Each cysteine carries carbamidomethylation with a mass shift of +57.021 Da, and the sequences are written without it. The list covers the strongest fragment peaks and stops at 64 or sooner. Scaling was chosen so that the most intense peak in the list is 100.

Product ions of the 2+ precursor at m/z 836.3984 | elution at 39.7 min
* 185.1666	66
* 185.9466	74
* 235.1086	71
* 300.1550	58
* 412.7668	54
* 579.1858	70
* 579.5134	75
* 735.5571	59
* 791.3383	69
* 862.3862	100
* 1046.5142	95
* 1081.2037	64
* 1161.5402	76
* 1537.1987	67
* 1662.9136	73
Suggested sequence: FSLYDALADASEQNK
ID confidence: fairly high, 90%
Close rivals: none
Formula: C73H110N18O27
Theoretical neutral mass: 1670.7788 Da
Precursor mass error: +2.1 ppm
Backbone bonds with an ion: 4 of 14
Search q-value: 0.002
Precursor neutral mass: 1670.782 Da
Termini: one end was not made by the enzyme
Stretches of unproven order: F1-S2, L3-Y4, A6-L7, A8-K15
Peak labels:
- b2, 235.11
- int DAL, 300.16
- y8, 862.39
- y10, 1046.51
- y11, 1161.54

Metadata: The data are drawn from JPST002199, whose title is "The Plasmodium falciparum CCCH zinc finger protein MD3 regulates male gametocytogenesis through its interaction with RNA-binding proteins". Experimental condition: organism: Plasmodium falciparum. The proteins had been digested by trypsin. Fragmentation was carried out by HCD.